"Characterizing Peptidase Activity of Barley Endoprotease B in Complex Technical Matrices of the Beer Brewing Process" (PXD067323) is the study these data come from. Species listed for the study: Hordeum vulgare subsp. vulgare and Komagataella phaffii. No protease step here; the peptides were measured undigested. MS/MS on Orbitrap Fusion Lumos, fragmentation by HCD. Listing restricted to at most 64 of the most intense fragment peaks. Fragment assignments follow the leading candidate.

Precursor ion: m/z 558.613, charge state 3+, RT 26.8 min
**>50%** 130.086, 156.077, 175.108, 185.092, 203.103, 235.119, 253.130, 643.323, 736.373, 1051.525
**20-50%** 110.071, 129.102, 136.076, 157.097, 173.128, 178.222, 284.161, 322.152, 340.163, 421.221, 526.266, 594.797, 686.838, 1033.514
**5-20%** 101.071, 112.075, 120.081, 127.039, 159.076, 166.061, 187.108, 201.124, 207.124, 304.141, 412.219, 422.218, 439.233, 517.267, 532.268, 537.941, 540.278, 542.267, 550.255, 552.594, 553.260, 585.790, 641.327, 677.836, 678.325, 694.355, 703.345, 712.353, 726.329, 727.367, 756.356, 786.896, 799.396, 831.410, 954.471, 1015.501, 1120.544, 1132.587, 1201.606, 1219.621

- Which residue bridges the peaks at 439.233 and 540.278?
  A gap of 101.045 fits threonine (T), residue mass 101.048.

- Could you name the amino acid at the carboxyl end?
  Residue: histidine (H).

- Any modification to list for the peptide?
  No, none.

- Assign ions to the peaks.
  y1 156.077
y2 253.130
y3 340.163
y4 439.233
y5 540.278
y6 641.327
y9 954.471
y10 1051.525
y10^2+ 526.266
y11^2+ 594.797
y12^2+ 643.323
y13^2+ 686.838
y14^2+ 736.373
y15^2+ 786.896
b2 203.103
b10 1033.514
y2-H2O 235.119
y3-H2O 322.152
y4-H2O 421.221
y11-H2O^2+ 585.790
y13-H2O^2+ 677.836
y13-NH3^2+ 678.325
y14-H2O^2+ 727.367
b2-H2O 185.092
b3-H2O 284.161
b10-H2O 1015.501
a2 175.108
internal-TV-CO 173.128
internal-VS 187.108
internal-TV 201.124
Q immonium 101.071
H immonium 110.071

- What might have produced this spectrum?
  TTVSPHPGQQTTVSPH
Estimated probability: 99%

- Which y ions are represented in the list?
  y1, y2, y3, y4, y5, y6, y9, y10, y11, y12, y13, y14 and y15.